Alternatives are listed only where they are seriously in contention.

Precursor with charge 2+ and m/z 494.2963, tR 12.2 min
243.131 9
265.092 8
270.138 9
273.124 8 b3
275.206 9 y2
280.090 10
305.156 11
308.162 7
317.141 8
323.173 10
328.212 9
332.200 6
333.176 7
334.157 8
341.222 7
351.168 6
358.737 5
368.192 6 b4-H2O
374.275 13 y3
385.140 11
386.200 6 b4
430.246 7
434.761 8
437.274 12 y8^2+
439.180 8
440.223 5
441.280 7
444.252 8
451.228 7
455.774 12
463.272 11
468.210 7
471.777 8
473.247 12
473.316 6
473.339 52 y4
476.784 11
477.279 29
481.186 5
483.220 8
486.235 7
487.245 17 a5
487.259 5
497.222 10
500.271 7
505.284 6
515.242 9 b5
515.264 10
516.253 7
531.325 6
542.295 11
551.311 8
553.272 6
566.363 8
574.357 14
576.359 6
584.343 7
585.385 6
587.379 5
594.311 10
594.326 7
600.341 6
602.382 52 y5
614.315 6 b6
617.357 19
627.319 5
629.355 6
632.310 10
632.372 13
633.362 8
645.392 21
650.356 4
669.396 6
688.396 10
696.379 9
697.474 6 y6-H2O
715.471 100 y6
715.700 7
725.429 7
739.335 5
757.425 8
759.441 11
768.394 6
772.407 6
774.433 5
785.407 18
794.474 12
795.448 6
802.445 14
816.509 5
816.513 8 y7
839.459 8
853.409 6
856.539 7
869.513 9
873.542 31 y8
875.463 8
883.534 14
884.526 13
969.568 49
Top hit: NGTIEVVKK
Confidence in the match: 0.99
Mods: none
Calculated mass: 986.5760 Da
Mass error: +2.0 ppm
Backbone bonds with an ion: 7 of 8
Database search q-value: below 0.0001
Observed mass: 986.578 Da
Residues the ladder does not order: none

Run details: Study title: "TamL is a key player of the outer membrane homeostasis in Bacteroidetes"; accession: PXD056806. Sample species: Flavobacterium johnsoniae. Recorded for this sample: medium: CYE medium. The protease used was trypsin. The peptides were measured on timsTOF Pro.